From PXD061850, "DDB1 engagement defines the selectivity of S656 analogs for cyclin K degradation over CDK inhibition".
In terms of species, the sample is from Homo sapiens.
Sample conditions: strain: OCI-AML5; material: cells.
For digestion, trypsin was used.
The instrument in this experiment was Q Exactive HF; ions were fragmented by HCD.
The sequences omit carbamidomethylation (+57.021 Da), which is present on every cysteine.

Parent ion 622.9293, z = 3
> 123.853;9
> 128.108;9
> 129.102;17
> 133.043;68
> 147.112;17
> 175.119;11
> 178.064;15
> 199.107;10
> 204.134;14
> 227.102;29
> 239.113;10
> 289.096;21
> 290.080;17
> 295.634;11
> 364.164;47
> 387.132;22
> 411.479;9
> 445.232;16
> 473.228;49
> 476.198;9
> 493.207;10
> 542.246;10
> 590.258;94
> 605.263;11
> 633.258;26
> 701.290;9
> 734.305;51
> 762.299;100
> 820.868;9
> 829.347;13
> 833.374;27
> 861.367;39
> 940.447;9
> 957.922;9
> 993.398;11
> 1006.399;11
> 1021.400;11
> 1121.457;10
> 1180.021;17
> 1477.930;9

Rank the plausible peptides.
RCGVCEVCQQPECGK - firm, 99%

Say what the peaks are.
- 129.102: y1-H2O
- 133.043: imm(C(cam))
- 147.112: y1
- 199.107: internal-PE-CO
- 204.134: y2
- 227.102: internal-PE
- 289.096: internal-CQ
- 290.080: internal-CE
- 295.634: y5++
- 364.164: y3
- 387.132: internal-PEC
- 445.232: a4
- 473.228: b4
- 493.207: y4
- 590.258: y5
- 605.263: a5
- 633.258: b5
- 701.290: y6-NH3
- 734.305: a6
- 762.299: b6
- 829.347: y7-NH3
- 833.374: a7
- 861.367: b7
- 993.398: a8
- 1006.399: y8
- 1021.400: b8

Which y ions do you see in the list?
y1, y2, y3, y4, y5 and y8.